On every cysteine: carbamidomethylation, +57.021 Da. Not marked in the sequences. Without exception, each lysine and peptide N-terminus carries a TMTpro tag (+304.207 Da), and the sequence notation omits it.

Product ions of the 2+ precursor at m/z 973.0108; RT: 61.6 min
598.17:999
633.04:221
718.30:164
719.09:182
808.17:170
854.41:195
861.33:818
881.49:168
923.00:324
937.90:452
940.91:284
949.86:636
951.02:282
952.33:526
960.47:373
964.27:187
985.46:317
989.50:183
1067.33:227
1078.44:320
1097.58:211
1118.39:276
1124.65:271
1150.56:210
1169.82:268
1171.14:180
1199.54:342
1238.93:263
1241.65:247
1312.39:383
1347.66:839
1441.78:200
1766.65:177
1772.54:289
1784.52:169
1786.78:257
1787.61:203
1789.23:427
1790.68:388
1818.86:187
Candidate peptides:
  AQEIDQT[Formyl]NDFK [90%]
Elemental formula: C72[13C]14H135N17[15N]4O29
Theoretical neutral mass: 1944.0086 Da
Mass error: -0.8 ppm
Share of listed intensity explained: 36%
Cleavages seen: 7 of 10
Protein: Isovaleryl-CoA dehydrogenase, mitochondrial (Ivd, Q9JHI5)
Protein positions: 66-76
Observed mass: 1944.007 Da
Stretches of unproven order: A1-Q2, N8-D9, F10-K11
Peak identities: y2 598.17, b9 1347.66, b5 861.33, y8 1312.39, y7 1199.54, b7 1118.39, y6-NH3 1067.33, b3 633.04, y9 1441.78, b6 989.50, a4 718.30

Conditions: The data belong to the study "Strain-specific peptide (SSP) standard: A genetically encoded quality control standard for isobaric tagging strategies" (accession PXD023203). The origin of the sample is Mus musculus. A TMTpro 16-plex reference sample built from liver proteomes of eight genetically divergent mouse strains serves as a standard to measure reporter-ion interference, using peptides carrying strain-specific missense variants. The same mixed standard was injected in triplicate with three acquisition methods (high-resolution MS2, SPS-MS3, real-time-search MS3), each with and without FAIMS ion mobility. Proteolysis: trypsin. These are CID spectra acquired on Orbitrap Eclipse. Low-resolution MS/MS; allow 0.5 m/z on fragment masses.